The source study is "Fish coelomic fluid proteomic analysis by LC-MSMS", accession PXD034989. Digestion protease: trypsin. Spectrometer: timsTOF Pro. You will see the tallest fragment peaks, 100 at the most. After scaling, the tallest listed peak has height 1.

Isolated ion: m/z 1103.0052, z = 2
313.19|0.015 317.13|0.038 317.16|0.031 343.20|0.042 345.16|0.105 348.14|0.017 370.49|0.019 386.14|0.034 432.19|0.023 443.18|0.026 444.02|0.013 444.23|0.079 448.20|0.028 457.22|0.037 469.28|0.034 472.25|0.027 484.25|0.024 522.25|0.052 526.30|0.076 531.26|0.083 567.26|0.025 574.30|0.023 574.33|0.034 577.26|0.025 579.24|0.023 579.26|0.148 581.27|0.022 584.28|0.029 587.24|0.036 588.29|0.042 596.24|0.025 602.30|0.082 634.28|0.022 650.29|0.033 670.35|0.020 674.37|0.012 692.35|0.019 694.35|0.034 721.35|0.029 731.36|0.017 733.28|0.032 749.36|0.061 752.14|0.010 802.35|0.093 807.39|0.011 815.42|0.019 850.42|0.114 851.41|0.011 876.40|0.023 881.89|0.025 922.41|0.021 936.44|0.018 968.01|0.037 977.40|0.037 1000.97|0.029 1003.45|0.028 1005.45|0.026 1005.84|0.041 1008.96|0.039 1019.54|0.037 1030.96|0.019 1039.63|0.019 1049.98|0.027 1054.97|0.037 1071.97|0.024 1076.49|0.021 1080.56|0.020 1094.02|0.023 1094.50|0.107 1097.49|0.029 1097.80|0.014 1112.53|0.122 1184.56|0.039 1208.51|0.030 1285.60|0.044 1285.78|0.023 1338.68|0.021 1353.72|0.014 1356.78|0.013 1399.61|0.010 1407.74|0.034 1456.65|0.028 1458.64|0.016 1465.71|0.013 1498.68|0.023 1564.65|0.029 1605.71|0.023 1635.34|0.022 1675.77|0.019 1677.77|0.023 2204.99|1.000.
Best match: GMGVVSAFGDTADFSAISEDTK
Confidence: 0.99
Bond coverage: 12 of 21 | Neutral mass: 2203.996 Da
Peaks accounted for:
precursor	2204.99
y5	579.26
y10	1112.53
y8	850.42
precursor-NH3(2+)	1094.50
b4	345.16
y15(2+)	802.35
b6	531.26
b7	602.30
b5	444.23
b8	749.36
int GVVS	343.20
y20(2+)	1008.96
a4	317.16
b13	1208.51
b7-H2O	584.28
y14	1456.65
a7	574.30
precursor-H2O(2+)	1094.02
y12-NH3(2+)	634.28
y18-NH3(2+)	922.41
y6	692.35
b8-H2O	731.36
y13	1399.61